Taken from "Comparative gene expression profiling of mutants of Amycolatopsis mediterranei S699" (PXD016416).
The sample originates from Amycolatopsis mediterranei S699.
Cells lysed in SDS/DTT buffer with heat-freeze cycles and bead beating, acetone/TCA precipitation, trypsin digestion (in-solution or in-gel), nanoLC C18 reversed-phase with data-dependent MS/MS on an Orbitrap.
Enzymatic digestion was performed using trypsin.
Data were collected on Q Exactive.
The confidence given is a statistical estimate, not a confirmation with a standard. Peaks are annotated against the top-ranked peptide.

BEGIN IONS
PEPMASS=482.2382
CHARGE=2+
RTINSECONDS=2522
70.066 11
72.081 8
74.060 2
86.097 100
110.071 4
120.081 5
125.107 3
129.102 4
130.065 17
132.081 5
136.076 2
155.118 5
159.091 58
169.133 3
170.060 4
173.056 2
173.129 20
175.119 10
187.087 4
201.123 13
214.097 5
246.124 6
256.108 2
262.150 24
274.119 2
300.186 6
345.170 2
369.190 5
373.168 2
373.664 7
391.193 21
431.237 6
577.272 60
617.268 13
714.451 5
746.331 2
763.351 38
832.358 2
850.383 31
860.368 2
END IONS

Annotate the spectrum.
immonium L/I	86.097
immonium W	159.091
a2+	173.129
y1+	175.119
b2+	201.123
int. SW-CO	246.124
int. SW-H2O	256.108
y2+	262.150
int. SW	274.119
int. WW-CO	345.170
b3-H2O+	369.190
int. WW	373.168
y5-NH3++	373.664
y3+	391.193
y4+	577.272
y5-NH3+	746.331
y5+	763.351
y6+	850.383

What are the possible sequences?
* LSWWESR (0.99)